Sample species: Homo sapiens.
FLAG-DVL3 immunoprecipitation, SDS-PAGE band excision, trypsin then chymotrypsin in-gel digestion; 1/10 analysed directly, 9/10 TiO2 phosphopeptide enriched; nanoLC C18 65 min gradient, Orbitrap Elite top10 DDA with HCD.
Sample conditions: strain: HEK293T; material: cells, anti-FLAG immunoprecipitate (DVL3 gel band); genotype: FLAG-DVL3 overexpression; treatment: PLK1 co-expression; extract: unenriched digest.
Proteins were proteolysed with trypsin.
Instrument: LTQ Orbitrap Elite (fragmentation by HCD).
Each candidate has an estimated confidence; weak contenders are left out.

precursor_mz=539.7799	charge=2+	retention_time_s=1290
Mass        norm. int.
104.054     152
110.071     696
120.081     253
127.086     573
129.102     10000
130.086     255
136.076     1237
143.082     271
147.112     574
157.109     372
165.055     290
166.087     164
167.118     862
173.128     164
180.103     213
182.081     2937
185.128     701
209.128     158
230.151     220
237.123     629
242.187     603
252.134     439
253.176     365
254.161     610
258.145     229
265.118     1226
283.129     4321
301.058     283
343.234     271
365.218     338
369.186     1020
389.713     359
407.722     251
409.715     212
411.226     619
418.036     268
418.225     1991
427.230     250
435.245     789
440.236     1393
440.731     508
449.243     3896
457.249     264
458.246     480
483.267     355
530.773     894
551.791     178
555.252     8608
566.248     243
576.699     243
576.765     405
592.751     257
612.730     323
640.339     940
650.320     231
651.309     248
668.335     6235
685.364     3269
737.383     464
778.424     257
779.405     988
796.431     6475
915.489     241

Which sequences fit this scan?
* RPDADLKTY, probability 0.99

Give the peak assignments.
| m/z | ion |
|---|---|
| 555.252 | b5 |
| 796.431 | b7 |
| 668.335 | b6 |
| 283.129 | y2 |
| 449.243 | b8^2 |
| 182.081 | y1 |
| 440.236 | b8-H2O^2 |
| 136.076 | immonium Y |
| 265.118 | y2-H2O |
| 369.186 | b3 |
| 779.405 | b7-NH3 |
| 640.339 | a6 |
| 530.773 | precursor-H2O^2 |
| 411.226 | y3 |
| 254.161 | b2 |
| 242.187 | internal LK |
| 440.731 | b8-NH3^2 |
| 389.713 | b7-H2O^2 |
| 343.234 | internal LKT |
| 778.424 | b7-H2O |
| 651.309 | b6-NH3 |
| 650.320 | b6-H2O |
| 230.151 | internal KT |

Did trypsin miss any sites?
Missed sites: 1, after K7.

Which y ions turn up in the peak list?
y1, y2 and y3.

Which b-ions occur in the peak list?
b2, b3, b5, b6, b7 and b8.

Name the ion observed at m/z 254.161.
That peak, m/z 254.161, is b2: the first 2 residues (RP), charge 1+.